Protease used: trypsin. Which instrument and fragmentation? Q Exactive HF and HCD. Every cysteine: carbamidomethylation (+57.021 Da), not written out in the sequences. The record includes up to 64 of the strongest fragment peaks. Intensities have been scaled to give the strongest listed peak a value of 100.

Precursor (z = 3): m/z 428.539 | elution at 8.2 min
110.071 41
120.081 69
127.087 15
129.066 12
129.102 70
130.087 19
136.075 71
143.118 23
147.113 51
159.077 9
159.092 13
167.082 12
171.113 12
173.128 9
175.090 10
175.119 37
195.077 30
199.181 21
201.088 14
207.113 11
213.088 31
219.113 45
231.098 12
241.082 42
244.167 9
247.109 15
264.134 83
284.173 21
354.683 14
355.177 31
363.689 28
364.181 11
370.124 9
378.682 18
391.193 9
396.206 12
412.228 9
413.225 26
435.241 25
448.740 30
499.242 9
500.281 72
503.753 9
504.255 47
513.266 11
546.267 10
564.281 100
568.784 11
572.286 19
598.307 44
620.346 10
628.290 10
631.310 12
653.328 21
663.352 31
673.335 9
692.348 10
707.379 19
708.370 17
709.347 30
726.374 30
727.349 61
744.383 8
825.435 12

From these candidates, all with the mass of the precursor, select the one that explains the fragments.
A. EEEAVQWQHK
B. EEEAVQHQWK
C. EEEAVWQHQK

The answer is A, EEEAVQWQHK.

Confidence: 0.99
Fragment assignments:
  110.07 immonium H
  129.10 y1-H2O
  130.09 y1-NH3
  147.11 y1
  159.09 immonium W
  231.10 a2
  241.08 b2-H2O
  284.17 y2
  355.18 y5-NH3 2+
  363.69 y5 2+
  370.12 b3-H2O
  412.23 y3
  413.23 y6 2+
  448.74 y7 2+
  504.26 y8-H2O 2+
  513.27 y8 2+
  568.78 y9-H2O 2+
  598.31 y4
  709.35 y5-NH3
  726.37 y5
  825.44 y6